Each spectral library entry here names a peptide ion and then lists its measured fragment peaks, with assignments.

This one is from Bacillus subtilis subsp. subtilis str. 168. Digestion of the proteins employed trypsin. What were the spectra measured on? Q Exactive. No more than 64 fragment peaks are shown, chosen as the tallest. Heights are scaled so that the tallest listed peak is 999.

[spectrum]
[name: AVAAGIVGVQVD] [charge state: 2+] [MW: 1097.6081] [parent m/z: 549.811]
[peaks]
639.378;219 (b8), 483.293;227 (b6), 398.242;101, 384.222;361 (internal VGVQ), 370.209;145 (b5)
343.163;209 (y3-H2O), 313.187;301 (b4), 285.193;105 (a4), 285.156;195 (internal GVQ), 260.358;103
242.151;533 (b3), 233.114;370 (y2), 228.134;232 (internal VQ), 210.418;854, 200.138;150 (internal VQ-CO)
192.070;293, 187.563;98, 171.114;690 (b2), 157.098;175 (internal VG), 147.169;103
143.118;999 (a2), 136.076;117, 135.019;94, 134.045;320 (y1), 129.103;415 (internal VG-CO)
120.081;460, 101.072;159 (immonium Q)
Chance of being right: 99%